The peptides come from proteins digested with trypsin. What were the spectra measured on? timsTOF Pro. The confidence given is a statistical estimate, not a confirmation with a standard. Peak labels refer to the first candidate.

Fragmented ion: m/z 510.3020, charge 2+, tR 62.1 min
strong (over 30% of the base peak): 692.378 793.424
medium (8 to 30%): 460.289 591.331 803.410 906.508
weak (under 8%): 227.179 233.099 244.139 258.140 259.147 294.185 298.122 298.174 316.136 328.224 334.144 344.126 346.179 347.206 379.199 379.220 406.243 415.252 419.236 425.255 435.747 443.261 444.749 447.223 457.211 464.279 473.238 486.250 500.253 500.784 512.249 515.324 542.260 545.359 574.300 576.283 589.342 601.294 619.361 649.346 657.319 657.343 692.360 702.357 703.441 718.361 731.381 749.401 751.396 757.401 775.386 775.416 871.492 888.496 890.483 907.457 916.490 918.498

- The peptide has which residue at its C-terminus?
  It is arginine (R).

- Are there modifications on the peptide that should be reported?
  No, nothing to report.

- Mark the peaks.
  m/z 347.206: y3 +ATR
m/z 460.289: y4 +L
m/z 591.331: y5 +M
m/z 692.378: y6 +T
m/z 793.424: y7 +T
m/z 906.508: y8 +L
m/z 227.179: b2 +IL
m/z 328.224: b3 +T
m/z 443.261: y4-NH3
m/z 574.300: y5-NH3
m/z 775.416: y7-H2O
m/z 888.496: y8-H2O
m/z 444.749: y8-H2O^2
m/z 316.136: int(TTM-H2O)
m/z 334.144: int(TTM)
m/z 346.179: int(TML)

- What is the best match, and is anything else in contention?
  ILTTMLATR (99%)